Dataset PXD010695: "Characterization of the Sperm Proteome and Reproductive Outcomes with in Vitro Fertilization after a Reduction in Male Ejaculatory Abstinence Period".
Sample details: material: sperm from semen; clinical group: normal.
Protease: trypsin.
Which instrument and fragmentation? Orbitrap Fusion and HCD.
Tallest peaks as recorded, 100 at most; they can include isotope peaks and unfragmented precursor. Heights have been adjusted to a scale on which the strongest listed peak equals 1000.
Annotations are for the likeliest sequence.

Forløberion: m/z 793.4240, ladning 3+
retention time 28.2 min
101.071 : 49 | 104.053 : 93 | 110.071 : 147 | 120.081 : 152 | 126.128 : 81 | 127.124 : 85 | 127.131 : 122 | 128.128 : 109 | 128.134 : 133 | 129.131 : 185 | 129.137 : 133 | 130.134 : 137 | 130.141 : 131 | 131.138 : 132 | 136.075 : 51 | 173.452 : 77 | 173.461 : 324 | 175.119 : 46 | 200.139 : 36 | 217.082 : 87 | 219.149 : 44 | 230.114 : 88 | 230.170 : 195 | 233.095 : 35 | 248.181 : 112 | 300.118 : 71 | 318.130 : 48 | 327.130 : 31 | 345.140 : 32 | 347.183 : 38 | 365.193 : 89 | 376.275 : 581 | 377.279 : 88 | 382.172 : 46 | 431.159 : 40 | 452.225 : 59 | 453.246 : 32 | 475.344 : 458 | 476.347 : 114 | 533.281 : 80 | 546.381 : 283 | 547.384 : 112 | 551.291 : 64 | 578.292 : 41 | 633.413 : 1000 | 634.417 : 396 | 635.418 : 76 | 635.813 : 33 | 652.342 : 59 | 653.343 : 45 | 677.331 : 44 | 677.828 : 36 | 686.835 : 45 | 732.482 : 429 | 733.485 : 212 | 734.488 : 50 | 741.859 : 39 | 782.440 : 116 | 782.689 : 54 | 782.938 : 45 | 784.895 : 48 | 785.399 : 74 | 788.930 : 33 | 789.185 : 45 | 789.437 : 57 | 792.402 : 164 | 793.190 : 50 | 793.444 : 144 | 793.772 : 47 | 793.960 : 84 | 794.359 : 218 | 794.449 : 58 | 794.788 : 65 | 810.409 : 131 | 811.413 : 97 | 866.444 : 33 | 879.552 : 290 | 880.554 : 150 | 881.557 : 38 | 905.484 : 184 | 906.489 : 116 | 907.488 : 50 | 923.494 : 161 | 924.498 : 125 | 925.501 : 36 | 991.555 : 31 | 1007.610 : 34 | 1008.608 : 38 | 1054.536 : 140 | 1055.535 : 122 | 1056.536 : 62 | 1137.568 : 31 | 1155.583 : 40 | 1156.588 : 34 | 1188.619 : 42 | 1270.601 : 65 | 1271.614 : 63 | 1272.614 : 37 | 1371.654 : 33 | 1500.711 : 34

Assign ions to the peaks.
376.28 → y1
475.34 → y2
546.38 → y3
633.41 → y4
732.48 → y5
879.55 → y6
1007.61 → y7
365.19 → b3
452.23 → b4
551.29 → b5
652.34 → b6
810.41 → b8
923.49 → b9
1054.54 → b10
1155.58 → b11
578.29 → b11^2
1270.60 → b12
635.81 → b12^2
1371.65 → b13
347.18 → b3-H2O
533.28 → b5-H2O
905.48 → b9-H2O
453.25 → b9-H2O^2
1137.57 → b11-H2O
677.33 → b13-H2O^2
200.14 → a2
217.08 → internal TD
230.11 → internal TQ
233.10 → internal MT
300.12 → internal TDT-H2O
318.13 → internal TDT
327.13 → internal DTQ-H2O
345.14 → internal DTQ
101.07 → immonium Q
104.05 → immonium M
110.07 → immonium H
120.08 → immonium F
230.17 → cleaved tag
126.13 → reporter ion
127.12 → reporter ion
127.13 → reporter ion
128.13 → reporter ion
128.13 → reporter ion
129.13 → reporter ion
129.14 → reporter ion
130.13 → reporter ion
130.14 → reporter ion
131.14 → reporter ion
377.28 → y1 iso1
476.35 → y2 iso1
547.38 → y3 iso1
634.42 → y4 iso1
635.42 → y4 iso2
653.34 → b6 iso1
677.83 → b13-H2O^2 iso1
733.49 → y5 iso1
734.49 → y5 iso2
811.41 → b8 iso1
880.55 → y6 iso1
881.56 → y6 iso2
906.49 → b9-H2O iso1
907.49 → b9-H2O iso2
924.50 → b9 iso1
925.50 → b9 iso2
1008.61 → y7 iso1
1055.54 → b10 iso1
1056.54 → b10 iso2
1156.59 → b11 iso1
1271.61 → b12 iso1
1272.61 → b12 iso2

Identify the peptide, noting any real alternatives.
1. NLHSVTGTLMTDTQFVSAVK[+229.1629] | near certain, 99%

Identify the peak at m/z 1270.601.
m/z 1270.601 is due to b12, that is, the first 12 residues (NLHSVTGTLMTD), charge 1+.